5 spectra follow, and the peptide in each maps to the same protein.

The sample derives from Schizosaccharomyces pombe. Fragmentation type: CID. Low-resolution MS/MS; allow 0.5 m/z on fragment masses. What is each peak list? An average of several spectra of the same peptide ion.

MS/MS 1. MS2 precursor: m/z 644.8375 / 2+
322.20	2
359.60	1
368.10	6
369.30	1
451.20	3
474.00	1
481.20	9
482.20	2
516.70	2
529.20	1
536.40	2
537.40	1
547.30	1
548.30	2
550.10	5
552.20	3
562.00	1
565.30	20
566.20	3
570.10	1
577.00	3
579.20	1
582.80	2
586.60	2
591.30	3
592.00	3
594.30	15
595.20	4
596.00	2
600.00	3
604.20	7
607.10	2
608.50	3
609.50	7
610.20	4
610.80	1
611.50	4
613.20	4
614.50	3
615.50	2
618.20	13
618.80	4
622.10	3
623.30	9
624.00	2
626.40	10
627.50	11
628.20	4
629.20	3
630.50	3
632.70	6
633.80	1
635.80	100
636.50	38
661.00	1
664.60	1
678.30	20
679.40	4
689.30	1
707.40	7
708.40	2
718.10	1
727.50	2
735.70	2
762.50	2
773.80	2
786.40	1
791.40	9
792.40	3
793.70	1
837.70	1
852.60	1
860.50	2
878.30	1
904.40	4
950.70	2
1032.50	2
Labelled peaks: 451.20 -> y3 +EM[+15.9949]R; 565.30 -> y4 +N; 678.30 -> y5 +L; 791.40 -> y6 +L; 904.40 -> y7 +L; 611.50 -> b5; 368.10 -> b3-NH3; 481.20 -> b4-NH3; 594.30 -> b5-NH3; 707.40 -> b6-NH3; 635.80 -> precursor-H2O²⁺; 369.30 -> b3-NH3 iso1; 482.20 -> b4-NH3 iso1; 566.20 -> y4 iso1; 595.20 -> b5-NH3 iso1; 679.40 -> y5 iso1; 708.40 -> b6-NH3 iso1; 792.40 -> y6 iso1
Call: QQQLLLNEM[+15.9949]R (very strong, 99%)

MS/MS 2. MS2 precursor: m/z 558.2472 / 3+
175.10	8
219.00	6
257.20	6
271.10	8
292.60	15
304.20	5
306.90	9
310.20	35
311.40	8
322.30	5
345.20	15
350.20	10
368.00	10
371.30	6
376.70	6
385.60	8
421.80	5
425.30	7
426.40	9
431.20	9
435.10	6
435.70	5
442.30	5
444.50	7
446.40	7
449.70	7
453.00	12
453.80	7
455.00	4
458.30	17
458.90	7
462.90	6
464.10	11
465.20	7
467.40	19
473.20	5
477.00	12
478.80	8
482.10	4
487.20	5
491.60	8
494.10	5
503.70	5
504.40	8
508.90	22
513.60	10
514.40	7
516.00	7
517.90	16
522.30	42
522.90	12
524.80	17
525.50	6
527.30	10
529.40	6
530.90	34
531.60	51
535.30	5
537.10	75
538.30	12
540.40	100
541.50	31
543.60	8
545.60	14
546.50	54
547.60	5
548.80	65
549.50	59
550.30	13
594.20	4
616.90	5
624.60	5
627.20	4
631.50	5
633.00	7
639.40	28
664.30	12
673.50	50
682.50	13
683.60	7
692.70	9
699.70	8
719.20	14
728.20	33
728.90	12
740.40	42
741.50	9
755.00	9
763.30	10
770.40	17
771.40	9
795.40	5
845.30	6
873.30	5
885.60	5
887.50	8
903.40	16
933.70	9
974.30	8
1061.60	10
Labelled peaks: 310.20 -> y2 +YK; 425.30 -> y3 +D; 540.40 -> y4 +D; 639.40 -> y5 +V; 740.40 -> y6 +T; 903.40 -> y7 +Y; 1061.60 -> y9 +SA; 531.60 -> y9²⁺; 692.70 -> y12²⁺ +NHA; 728.20 -> y13²⁺ +A; 306.90 -> b6²⁺; 350.20 -> b7²⁺ +S; 770.40 -> b8 +A; 385.60 -> b8²⁺; 467.40 -> b9²⁺ +Y; 517.90 -> b10²⁺ +T; 682.50 -> b13²⁺ +VDD; 458.30 -> b9-H2O²⁺; 508.90 -> b10-H2O²⁺; 673.50 -> b13-H2O²⁺; 522.30 -> y4-H2O or y9-H2O²⁺; 541.50 -> y4 iso1; 741.50 -> y6 iso1; 771.40 -> b8 iso1
Call: M[+15.9949]AANHASAYTVDDYK (very strong, 99%)

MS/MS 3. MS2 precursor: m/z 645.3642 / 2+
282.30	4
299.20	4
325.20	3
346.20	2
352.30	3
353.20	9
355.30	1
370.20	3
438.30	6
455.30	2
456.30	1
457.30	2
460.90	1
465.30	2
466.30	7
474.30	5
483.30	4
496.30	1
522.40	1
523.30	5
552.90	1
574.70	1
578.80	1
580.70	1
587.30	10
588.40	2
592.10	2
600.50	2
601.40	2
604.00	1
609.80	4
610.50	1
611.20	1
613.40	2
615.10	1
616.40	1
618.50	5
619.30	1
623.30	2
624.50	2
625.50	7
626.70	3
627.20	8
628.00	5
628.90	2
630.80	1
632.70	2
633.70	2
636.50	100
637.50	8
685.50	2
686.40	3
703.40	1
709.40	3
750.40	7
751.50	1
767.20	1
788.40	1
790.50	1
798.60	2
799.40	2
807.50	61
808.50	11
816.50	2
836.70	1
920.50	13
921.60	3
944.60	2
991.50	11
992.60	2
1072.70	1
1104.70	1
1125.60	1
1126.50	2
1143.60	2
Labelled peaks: 474.30 -> y4; 587.30 -> y5 +L; 750.40 -> y6 +Y; 807.50 -> y7 +G; 920.50 -> y8 +I; 991.50 -> y9 +A; 299.20 -> b3 +QGL; 370.20 -> b4 +A; 483.30 -> b5 +I; 816.50 -> b8 +GYL; 352.30 -> b4-H2O; 353.20 -> b4-NH3; 465.30 -> b5-H2O; 466.30 -> b5-NH3; 523.30 -> b6-NH3; 686.40 -> b7-NH3; 799.40 -> b8-NH3; 1126.50 -> b11-NH3; 636.50 -> precursor-H2O²⁺; 588.40 -> y5 iso1; 751.50 -> y6 iso1; 808.50 -> y7 iso1; 921.60 -> y8 iso1; 992.60 -> y9 iso1
Call: QGLAIGYLQQAK (very strong, 99%)

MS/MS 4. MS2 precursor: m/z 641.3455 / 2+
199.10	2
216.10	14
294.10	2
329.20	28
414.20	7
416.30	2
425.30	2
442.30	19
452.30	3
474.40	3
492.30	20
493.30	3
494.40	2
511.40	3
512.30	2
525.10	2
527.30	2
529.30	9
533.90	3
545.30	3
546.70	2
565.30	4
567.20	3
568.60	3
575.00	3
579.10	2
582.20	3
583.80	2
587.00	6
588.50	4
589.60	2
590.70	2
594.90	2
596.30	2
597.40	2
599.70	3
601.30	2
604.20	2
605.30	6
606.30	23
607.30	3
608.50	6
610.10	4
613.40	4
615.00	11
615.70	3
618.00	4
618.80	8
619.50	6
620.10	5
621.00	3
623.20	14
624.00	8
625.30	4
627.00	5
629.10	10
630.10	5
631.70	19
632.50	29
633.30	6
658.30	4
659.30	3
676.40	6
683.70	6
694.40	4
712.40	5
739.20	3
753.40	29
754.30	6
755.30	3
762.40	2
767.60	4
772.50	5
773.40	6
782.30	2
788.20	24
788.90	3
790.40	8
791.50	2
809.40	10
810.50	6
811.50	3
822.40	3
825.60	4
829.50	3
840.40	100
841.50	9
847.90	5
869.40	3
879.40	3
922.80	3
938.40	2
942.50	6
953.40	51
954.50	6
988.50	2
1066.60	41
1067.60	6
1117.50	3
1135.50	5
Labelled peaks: 294.10 -> y2 +FK; 492.30 -> y4 +PT; 606.30 -> y5 +N; 753.40 -> y6 +F; 840.40 -> y7 +S; 953.40 -> y8 +I; 1066.60 -> y9 +L; 216.10 -> b2 +SQ; 329.20 -> b3 +L; 442.30 -> b4 +I; 529.30 -> b5 +S; 676.40 -> b6 +F; 790.40 -> b7 +N; 988.50 -> b9 +PT; 1135.50 -> b10 +F; 822.40 -> y7-H2O; 199.10 -> b2-NH3; 425.30 -> b4-NH3; 658.30 -> b6-H2O; 772.50 -> b7-H2O; 773.40 -> b7-NH3; 869.40 -> b8-H2O; 1117.50 -> b10-H2O; 632.50 -> precursor-H2O²⁺; 493.30 -> y4 iso1; 607.30 -> y5 iso1; 754.30 -> y6 iso1; 791.50 -> b7 iso1; 841.50 -> y7 iso1; 954.50 -> y8 iso1; 1067.60 -> y9 iso1
Call: SQLISFNPTFK (very strong, 99%)

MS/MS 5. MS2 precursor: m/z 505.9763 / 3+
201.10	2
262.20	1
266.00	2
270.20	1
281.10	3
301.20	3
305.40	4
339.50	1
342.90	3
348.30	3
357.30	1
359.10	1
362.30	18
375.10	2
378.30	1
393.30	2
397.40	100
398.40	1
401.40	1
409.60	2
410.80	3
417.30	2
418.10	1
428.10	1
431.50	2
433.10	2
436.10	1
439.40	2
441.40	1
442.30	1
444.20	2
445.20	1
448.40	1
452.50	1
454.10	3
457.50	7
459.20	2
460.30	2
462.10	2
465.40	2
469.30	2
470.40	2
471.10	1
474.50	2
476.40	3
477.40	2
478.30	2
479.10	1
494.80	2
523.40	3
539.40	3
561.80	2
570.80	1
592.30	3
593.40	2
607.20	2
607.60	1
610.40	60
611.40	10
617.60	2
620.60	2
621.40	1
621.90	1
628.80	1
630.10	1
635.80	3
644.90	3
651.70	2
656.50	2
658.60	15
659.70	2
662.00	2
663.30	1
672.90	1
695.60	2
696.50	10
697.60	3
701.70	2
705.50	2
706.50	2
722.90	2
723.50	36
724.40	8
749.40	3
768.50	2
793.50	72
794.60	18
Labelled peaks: 696.50 -> y6; 793.50 -> y7 +P; 397.40 -> y7²⁺; 658.60 -> y12²⁺; 539.40 -> b5; 610.40 -> b6 +A; 723.50 -> b7 +L; 362.30 -> b7²⁺; 410.80 -> b8²⁺ +P; 705.50 -> b7-H2O; 611.40 -> b6 iso1; 697.60 -> y6 iso1; 724.40 -> b7 iso1; 794.60 -> y7 iso1
Call: ISPLQALPPLPLEK (very strong, 99%)

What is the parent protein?
Vacuolar protein-sorting protein bro1 (bro1, O13783).

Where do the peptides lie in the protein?
MAANHASAYTVDDYK (127-141), QGLAIGYLQQAK (265-276), ISPLQALPPLPLEK (344-357), SQLISFNPTFK (448-458), QQQLLLNEMR (661-670).

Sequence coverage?
Coverage 8% (62/775 residues).